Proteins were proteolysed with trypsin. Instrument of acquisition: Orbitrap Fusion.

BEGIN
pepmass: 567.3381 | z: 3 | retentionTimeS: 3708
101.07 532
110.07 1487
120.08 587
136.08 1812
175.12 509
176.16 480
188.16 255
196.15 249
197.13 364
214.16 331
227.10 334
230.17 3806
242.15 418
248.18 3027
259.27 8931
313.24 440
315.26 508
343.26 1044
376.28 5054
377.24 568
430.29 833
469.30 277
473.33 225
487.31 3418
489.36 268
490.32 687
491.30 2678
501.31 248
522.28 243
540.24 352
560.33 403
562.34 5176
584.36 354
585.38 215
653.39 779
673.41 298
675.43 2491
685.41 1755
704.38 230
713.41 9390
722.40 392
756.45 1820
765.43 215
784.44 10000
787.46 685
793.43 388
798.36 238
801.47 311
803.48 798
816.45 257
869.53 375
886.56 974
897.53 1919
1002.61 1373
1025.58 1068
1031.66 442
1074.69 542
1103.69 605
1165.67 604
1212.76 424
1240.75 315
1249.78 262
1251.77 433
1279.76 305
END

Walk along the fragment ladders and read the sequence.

The precursor ion (m/z 567.3381, charge 3+) has a neutral mass of 1698.992 Da.

y ions: C-terminus first, starting mass water plus a proton (19.018):
y1 376.28: +357.26 = K(+229.16)
y2 491.30: +115.02 = D
y3 562.34: +71.04 = A
y4 675.43: +113.09 = L/I
y5 803.48: +128.05 = Q
Delta (MH+ - last y): 896.52 = a stretch of undetermined residues

Take a proton (1.007) as the start and read the b series from the N-terminus:
b1 343.26: +342.25 = L/I with the terminal +229.16
b2 430.29: +87.03 = S
b3 487.31: +57.02 = G
b4 584.36: +97.05 = P
b5 713.41: +129.05 = E
b6 784.44: +71.03 = A
b7 897.53: +113.09 = L/I
b8 1025.58: +128.05 = Q

Spectrum assigned to [TMT6plex]-LSGPEAIQIADK[TMT6plex] (calc. 1698.992 Da). The steps do not tell L from I, so the letters chosen there are not shown by the ladders.

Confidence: 99%
Peak annotations:
784.44  b6
713.41  b5
562.34  y3
376.28  y1
230.17  cleaved tag
487.31  b3
491.30  y2
675.43  y4
897.53  b7
756.45  a6
685.41  a5
1025.58  b8
343.26  b1
430.29  b2
803.48  y5
101.07  Q immonium
315.26  a1
242.15  internal-IQ
869.53  a7
584.36  b4
227.10  internal-PE
214.16  internal-IQ-CO
469.30  b3-H2O